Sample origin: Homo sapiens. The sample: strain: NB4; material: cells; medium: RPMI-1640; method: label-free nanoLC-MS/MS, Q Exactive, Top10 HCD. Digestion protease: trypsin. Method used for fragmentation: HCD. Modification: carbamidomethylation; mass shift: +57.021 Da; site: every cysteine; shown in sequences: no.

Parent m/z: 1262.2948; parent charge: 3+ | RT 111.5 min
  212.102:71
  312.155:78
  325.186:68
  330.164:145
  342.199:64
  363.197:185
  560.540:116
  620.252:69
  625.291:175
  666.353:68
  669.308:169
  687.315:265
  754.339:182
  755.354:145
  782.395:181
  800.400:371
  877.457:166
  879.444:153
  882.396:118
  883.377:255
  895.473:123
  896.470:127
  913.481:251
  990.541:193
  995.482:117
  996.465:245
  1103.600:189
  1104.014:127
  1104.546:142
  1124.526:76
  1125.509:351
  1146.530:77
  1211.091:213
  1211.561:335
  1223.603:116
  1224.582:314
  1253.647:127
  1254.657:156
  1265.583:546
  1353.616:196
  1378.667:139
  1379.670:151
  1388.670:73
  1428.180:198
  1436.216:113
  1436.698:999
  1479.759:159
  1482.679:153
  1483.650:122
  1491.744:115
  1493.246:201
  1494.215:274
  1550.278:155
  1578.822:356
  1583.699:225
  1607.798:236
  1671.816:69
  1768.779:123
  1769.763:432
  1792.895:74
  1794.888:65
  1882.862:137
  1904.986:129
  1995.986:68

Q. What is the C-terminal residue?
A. The residue is arginine (R).

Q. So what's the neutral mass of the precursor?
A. Mass (neutral) 3783.863 Da, computed as (m/z − 1.00728) × 3.

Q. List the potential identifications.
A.
1) LSELEDLLPSRPEVPNIIGETEEVELQ[Deamidated]EFDSTR | 0.99

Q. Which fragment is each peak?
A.
- y3, 363.197
- y5, 625.291
- y6, 754.339
- y7, 883.377
- y8, 996.465
- y9, 1125.509
- y10, 1224.582
- y11, 1353.616
- y12, 1482.679
- y13, 1583.699
- y15, 1769.763
- y16, 1882.862
- y19(2+), 1104.014
- y25(2+), 1436.698
- y26(2+), 1493.246
- y29(2+), 1671.816
- y31(2+), 1792.895
- b3, 330.164
- b6, 687.315
- b7, 800.400
- b8, 913.481
- b13, 1479.759
- b14, 1578.822
- b16(2+), 895.473
- y24-NH3(2+), 1379.670
- y25-NH3(2+), 1428.180
- b3-H2O, 312.155
- b6-H2O, 669.308
- b7-H2O, 782.395
- internal PN, 212.102
- internal PNI, 325.186
- internal DLL, 342.199
- internal PSRPEV, 666.353

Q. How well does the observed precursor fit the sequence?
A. m/z calculated: 1262.2932. Resulting error: +1.3 ppm.

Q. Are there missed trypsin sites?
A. Zero missed sites.